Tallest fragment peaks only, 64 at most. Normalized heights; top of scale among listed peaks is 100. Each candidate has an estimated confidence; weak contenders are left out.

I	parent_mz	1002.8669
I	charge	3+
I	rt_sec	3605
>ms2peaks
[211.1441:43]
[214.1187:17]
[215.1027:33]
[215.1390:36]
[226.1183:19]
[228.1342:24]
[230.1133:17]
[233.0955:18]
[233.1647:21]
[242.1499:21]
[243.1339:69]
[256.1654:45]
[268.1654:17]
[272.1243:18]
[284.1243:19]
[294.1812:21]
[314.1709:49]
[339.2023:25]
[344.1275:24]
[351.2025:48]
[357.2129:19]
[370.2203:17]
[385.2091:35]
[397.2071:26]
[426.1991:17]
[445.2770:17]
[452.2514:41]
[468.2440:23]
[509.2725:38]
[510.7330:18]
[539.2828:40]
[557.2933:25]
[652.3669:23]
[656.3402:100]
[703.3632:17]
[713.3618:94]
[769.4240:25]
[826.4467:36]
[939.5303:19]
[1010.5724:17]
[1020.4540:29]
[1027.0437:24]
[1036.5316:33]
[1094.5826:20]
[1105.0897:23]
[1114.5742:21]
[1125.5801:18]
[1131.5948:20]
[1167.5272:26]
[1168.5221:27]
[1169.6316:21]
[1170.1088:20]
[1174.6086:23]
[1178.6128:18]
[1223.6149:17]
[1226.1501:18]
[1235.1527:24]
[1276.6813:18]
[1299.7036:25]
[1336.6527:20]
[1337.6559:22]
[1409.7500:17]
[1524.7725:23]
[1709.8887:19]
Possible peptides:
1) AALEATLEGVTGALK(+57.02)DGDQVQLIGFGTFK (0.25)
2) AALEATLEGVTGALKDGDQVQLIGFGTFK(+57.02) (0.10)
Positional isomers that this scan does not fully resolve.
Neutral mass: 3005.579 Da
Marked peaks, assuming the first: 656.3402 y6 | 314.1709 int. ALE | 256.1654 b3 | 452.2514 y4 | 539.2828 b6-H2O | 385.2091 b4 | 557.2933 b6 | 769.4240 y7 | 652.3669 b7-H2O | 1524.7725 y14 | 294.1812 y2 | 242.1499 int. GAL | 1709.8887 y15 | 357.2129 a4 | 230.1133 int. TGA | 1010.5724 y9 | 1409.7500 y13

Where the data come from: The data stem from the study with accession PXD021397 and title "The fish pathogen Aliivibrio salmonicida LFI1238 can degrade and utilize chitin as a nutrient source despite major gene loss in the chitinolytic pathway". The biological material was derived from Aliivibrio salmonicida LFI1238. Conditions of this sample: strain: LFI1238; medium: minimal medium with 1% beta-chitin as sole carbon source; time: mid-exponential phase. Digestion: trypsin. MS/MS on Q Exactive, fragmentation by HCD.